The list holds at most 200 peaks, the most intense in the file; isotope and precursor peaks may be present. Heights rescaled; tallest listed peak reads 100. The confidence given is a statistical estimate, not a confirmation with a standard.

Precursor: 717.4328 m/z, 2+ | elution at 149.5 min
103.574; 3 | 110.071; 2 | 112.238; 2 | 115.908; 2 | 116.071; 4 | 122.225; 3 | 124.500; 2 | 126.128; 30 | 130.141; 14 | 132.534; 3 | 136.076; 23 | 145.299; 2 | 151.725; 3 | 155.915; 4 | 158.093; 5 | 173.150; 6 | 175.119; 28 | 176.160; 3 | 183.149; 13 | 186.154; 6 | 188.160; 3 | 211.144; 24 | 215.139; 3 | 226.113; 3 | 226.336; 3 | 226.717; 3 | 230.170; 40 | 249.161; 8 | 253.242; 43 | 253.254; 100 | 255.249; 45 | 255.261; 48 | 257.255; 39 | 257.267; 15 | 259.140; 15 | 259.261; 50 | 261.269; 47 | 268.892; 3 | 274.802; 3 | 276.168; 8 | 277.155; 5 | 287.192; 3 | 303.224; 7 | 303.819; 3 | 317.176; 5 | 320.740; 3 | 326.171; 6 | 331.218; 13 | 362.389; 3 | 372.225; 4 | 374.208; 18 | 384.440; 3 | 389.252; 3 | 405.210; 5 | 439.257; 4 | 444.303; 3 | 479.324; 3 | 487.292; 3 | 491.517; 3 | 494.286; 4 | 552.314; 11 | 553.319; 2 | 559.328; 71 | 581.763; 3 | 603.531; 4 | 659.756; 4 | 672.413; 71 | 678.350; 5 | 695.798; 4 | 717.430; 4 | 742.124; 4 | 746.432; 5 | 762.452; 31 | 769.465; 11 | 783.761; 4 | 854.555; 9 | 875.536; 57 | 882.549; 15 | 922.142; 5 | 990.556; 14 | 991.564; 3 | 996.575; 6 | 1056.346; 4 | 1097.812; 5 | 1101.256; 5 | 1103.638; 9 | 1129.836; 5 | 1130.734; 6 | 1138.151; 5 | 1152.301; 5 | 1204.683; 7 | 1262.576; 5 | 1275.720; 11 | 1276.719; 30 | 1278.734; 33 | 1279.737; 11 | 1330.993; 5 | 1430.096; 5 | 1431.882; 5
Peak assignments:
ion	m/z
tag reporter	126.128
tag reporter	130.141
imm. Y	136.076
y1-NH3	158.093
y1	175.119
whole tag	230.170
y2-NH3	259.140
y2	276.168
a1	303.224
int. DLP	326.171
b1	331.218
y3-NH3	372.225
int. PIY	374.208
y3	389.252
int. LDLP	439.257
b2	444.303
int. LPIY	487.292
y4	552.314
y4 M+1	553.319
b3	559.328
b4	672.413
precursor++	717.430
y6	762.452
b5	769.465
a6	854.555
y7	875.536
b6	882.549
y8	990.556
y8 M+1	991.564
y9	1103.638
Best match: [TMT6plex]-TLDLPIYITR, firm
Modifications: a TMT 6/10/11-plex tag on the N-terminus
Formula: C64[13C]4H113N14[15N]O18
Calculated monoisotopic mass: 1432.8493 Da
Precursor mass error: +1.2 ppm
Intensity explained: 42%
Backbone bonds with an ion: 9 of 9
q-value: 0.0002
Organism: Mytilus galloprovincialis
Residues whose order the peaks leave open: none

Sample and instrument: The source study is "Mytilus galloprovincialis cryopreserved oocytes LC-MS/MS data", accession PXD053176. The sample originates from Mytilus galloprovincialis. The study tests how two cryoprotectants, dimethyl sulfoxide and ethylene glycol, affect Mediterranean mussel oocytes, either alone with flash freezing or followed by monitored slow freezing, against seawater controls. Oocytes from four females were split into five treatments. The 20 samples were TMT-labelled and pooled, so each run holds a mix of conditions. Sample conditions: material: oocytes; multiplexed conditions: seawater control, DMSO 1.5 M, ethylene glycol 1.5 M, each cryoprotectant with flash freezing or monitored slow freezing; fraction: 6. For digestion, trypsin was used. Acquisition was done on LTQ Orbitrap Elite.